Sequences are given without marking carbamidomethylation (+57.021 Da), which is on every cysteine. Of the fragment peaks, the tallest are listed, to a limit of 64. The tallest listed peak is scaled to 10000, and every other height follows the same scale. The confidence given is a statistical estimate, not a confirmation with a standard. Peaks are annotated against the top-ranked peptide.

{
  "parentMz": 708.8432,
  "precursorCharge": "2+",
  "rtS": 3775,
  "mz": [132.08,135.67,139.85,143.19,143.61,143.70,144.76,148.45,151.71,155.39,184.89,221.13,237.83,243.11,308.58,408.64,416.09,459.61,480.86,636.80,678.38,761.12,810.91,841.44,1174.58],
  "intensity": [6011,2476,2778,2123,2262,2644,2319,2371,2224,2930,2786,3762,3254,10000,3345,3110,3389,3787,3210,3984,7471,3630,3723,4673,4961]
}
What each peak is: 243.11 is b2; 678.38 is y6; 841.44 is y7; 1174.58 is y10
ID: NQAFDYPSFLSK (confidence 90%)
Modified residues: none
Chemical formula: C66H93N15O20
Calculated monoisotopic mass: 1415.6721 Da
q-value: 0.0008
Protein match: 26S proteasome regulatory subunit RPN2, putative (PBANKA_1329700, A0A509ANM5)
Organism: Plasmodium berghei
Measured neutral mass: 1415.672 Da
Residues the ladder does not order: N1-Q2, A3-D5, P7-K12

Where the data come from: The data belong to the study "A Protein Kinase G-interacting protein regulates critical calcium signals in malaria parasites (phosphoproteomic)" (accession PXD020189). The origin of the sample is Plasmodium berghei ANKA. The sample: strain: ANKA. Digested with trypsin. Spectra were acquired on Orbitrap Fusion Lumos.